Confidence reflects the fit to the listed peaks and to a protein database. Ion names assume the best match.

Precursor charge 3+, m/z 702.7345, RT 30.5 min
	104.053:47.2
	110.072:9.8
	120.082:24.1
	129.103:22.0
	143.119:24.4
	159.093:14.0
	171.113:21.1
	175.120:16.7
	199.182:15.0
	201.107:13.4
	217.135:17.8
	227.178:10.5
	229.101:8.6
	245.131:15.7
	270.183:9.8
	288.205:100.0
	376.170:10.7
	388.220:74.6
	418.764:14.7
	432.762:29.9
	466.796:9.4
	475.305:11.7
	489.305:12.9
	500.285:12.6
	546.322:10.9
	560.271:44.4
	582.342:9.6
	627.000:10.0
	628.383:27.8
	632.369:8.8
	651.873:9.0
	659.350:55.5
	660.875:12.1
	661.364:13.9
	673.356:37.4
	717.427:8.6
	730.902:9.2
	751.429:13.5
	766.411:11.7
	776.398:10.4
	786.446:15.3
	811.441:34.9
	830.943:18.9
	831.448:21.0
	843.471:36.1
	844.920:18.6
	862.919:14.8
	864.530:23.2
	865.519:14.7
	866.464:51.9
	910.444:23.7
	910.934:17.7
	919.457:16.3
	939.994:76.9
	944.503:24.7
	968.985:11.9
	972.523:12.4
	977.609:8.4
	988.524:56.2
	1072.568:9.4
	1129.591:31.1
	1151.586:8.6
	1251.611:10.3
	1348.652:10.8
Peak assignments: y_4 = 388.22; y_6 +GD = 560.27; y_7 +I = 673.36; y_8 +L = 786.45; y_9 +G = 843.47; y_10 +T = 944.50; y_12 +GA = 1072.57; y_13 +G = 1129.59; b_7 = 751.43; b_8 +L = 864.53; b_8^2 = 432.76; b_9 +L = 977.61; b_9^2 = 489.31; b_11^2 +GG = 546.32; b_13^2 +AT = 632.37; b_14^2 +G = 660.88; b_15^2 +L = 717.43; y_1-H2O = 129.10; b_14-H2O^2 = 651.87; H immonium = 110.07; F immonium = 120.08
Candidates, best first:
#1 AGHKPLFLLGGATGLIGDPSGK	99%
Calculated mass: 2105.1633 Da | Error: +8.7 ppm | Matched intensity: 33% | Bonds covered: 11 of 21 | Protein match: Tyrosine--tRNA ligase (tyrS, A0A4P6HU74) | Location: 61-82 | Measured neutral mass: 2105.182 Da | Stretches of unproven order: A1-F7, G17-D18, P19-K22

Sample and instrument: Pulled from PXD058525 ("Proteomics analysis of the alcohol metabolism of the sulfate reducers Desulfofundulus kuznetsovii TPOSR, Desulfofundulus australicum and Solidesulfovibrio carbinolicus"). Conditions of this sample: material: cells; genotype: wild type; treatment: electron donor: ethanol; dose: 20 mM; medium: sulfate basal medium with cobalt and vitamin B12; time: mid-exponential phase. The peptides result from digestion with trypsin. The fragmentation method was HCD, and the measurements were made on Orbitrap Exploris 480.